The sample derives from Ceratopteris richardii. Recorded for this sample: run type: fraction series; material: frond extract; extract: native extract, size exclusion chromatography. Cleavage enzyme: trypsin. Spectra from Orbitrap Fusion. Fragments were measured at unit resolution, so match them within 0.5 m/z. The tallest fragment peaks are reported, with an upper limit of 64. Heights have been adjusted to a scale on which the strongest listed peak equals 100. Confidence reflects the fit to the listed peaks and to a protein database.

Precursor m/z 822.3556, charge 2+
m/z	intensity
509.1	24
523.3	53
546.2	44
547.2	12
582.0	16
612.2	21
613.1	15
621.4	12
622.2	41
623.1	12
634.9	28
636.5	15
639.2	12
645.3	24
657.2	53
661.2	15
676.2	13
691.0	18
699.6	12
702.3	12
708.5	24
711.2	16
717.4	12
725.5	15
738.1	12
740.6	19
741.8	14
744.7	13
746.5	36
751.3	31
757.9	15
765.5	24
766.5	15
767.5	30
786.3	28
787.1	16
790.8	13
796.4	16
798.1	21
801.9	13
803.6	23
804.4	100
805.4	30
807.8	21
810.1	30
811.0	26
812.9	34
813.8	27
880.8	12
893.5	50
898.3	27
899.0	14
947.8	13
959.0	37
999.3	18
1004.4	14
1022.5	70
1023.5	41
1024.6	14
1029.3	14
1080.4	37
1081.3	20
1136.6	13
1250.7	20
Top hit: DMM[+15.9949]DIEFTVQENR
Estimated confidence: uncertain, 60%
Alternatives: DM[+15.9949]MDIEFTVQENR - outside chance, 35%
Fragment ions for the leading candidate:
509.1	24	b4
523.3	53	unassigned
546.2	44	y4
547.2	12	y4 iso1
582.0	16	unassigned
612.2	21	unassigned
613.1	15	unassigned
621.4	12	unassigned
622.2	41	b5
623.1	12	b5 iso1
634.9	28	unassigned
636.5	15	unassigned
639.2	12	unassigned
645.3	24	y5
657.2	53	unassigned
661.2	15	unassigned
676.2	13	unassigned
691.0	18	unassigned
699.6	12	unassigned
702.3	12	unassigned
708.5	24	unassigned
711.2	16	unassigned
717.4	12	unassigned
725.5	15	unassigned
738.1	12	unassigned
740.6	19	unassigned
741.8	14	unassigned
744.7	13	unassigned
746.5	36	y6
751.3	31	b6
757.9	15	unassigned
765.5	24	unassigned
766.5	15	unassigned
767.5	30	unassigned
786.3	28	unassigned
787.1	16	unassigned
790.8	13	unassigned
796.4	16	unassigned
798.1	21	unassigned
801.9	13	unassigned
803.6	23	unassigned
804.4	100	unassigned
805.4	30	unassigned
807.8	21	unassigned
810.1	30	unassigned
811.0	26	unassigned
812.9	34	unassigned
813.8	27	unassigned
880.8	12	unassigned
893.5	50	y7
898.3	27	b7
899.0	14	unassigned
947.8	13	unassigned
959.0	37	unassigned
999.3	18	b8
1004.4	14	unassigned
1022.5	70	y8
1023.5	41	y8 iso1
1024.6	14	unassigned
1029.3	14	unassigned
1080.4	37	b9-H2O
1081.3	20	b9-H2O iso1
1136.6	13	unassigned
1250.7	20	y10